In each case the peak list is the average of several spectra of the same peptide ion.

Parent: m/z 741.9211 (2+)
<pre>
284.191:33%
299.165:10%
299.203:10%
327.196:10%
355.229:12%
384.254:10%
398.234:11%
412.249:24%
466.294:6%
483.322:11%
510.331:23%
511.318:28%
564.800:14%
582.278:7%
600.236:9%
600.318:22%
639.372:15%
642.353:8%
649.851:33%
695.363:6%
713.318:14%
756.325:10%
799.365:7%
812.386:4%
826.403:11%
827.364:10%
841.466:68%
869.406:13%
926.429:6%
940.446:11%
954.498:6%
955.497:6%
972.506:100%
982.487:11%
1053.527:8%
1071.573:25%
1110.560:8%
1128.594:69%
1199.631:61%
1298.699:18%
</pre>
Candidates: {"AIVAGVMTTEHLLK": "high"}
PTMs: none
Theoretical neutral mass: 1481.8276 Da
Share of listed intensity explained: 77%
Marked peaks: [(972.506, "y8"), (1128.594, "y10"), (841.466, "y7"), (1199.631, "y11"), (649.851, "y12++"), (284.191, "b3"), (511.318, "b6"), (1071.573, "y9"), (412.249, "b5"), (510.331, "y4"), (600.318, "y11++"), (1298.699, "y12"), (639.372, "y5"), (564.800, "y10++"), (355.229, "b4"), (483.322, "a6"), (384.254, "a5"), (327.196, "int. VAGV"), (642.353, "b7"), (955.497, "y8-H2O isotope"), (954.498, "y8-H2O")]

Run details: Organism of origin: Zea mays. MS/MS fragmentation: CID.